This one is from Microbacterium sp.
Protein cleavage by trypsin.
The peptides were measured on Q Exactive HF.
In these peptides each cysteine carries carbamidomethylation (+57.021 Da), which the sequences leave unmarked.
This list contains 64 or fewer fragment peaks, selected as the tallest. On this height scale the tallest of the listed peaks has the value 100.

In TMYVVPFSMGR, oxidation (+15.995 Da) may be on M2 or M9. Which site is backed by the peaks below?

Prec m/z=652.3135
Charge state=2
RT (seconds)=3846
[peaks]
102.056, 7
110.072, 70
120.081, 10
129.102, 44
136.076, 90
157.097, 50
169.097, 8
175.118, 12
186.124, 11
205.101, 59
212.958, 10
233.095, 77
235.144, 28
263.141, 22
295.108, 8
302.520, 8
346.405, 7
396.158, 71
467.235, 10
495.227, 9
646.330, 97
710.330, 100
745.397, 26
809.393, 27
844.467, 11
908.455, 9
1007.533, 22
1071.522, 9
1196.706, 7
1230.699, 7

b2 at 233.095, b3 at 396.158 and y6 at 710.330: consistent with M9, not with M2. TMYVVPFSM(+15.99)GR, modified at M9.

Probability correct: 99%
Peak identities:
imm(F)	120.08
imm(Y)	136.08
y1	175.12
a2	205.10
b2	233.10
internal YV-CO	235.14
internal YV	263.14
internal MY	295.11
b3	396.16
a4	467.24
b4	495.23
y6-CH4SO	646.33
y6	710.33
y7-CH4SO	745.40
y7	809.39
y8-CH4SO	844.47
y8	908.46
y9-CH4SO	1007.53
y9	1071.52